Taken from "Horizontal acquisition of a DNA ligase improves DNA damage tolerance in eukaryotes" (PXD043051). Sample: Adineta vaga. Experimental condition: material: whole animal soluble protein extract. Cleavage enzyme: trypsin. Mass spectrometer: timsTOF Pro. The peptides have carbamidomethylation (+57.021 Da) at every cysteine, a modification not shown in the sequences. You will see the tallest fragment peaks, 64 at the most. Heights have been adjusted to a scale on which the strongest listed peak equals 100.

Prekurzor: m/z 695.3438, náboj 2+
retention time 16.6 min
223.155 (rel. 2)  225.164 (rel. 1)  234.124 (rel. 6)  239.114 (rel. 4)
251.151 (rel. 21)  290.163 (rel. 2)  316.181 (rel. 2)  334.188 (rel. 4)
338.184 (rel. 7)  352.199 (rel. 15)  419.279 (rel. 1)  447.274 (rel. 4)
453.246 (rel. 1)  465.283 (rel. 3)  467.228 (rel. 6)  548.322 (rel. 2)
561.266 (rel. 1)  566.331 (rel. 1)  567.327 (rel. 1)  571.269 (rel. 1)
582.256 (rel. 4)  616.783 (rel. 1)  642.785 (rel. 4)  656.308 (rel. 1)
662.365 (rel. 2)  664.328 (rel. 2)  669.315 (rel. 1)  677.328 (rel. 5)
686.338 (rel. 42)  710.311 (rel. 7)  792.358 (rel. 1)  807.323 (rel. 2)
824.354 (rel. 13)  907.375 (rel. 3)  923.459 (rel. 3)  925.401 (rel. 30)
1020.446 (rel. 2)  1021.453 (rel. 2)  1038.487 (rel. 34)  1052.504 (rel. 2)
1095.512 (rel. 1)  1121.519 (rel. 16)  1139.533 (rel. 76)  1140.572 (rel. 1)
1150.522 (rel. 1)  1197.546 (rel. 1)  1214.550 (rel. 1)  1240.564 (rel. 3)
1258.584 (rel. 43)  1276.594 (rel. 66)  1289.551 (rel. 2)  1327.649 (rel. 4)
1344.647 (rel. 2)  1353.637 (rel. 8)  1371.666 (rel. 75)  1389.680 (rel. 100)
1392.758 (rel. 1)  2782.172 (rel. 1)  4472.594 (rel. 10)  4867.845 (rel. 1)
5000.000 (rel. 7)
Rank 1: IHTLTNQDEYR (99%)
Formula: C59H92N18O21; Calculated monoisotopic mass: 1388.6684 Da; Mass error: +3.3 ppm; Share of listed intensity explained: 77%
Fragment annotation: 223.155 -> a2; 239.114 -> int. HT; 251.151 -> b2; 334.188 -> b3-H2O; 338.184 -> y2; 352.199 -> b3; 447.274 -> b4-H2O; 453.246 -> int. HTLT; 465.283 -> b4; 467.228 -> y3; 548.322 -> b5-H2O; 561.266 -> y9-H2O++; 566.331 -> b5; 582.256 -> y4; 662.365 -> b6-H2O; 686.338 -> prec-H2O++; 710.311 -> y5; 807.323 -> y6-NH3; 824.354 -> y6; 923.459 -> b8; 925.401 -> y7; 1021.453 -> y8-NH3; 1038.487 -> y8; 1052.504 -> b9; 1121.519 -> y9-H2O; 1139.533 -> y9; 1197.546 -> b10-H2O; 1258.584 -> y10-H2O; 1276.594 -> y10; 1389.680 -> prec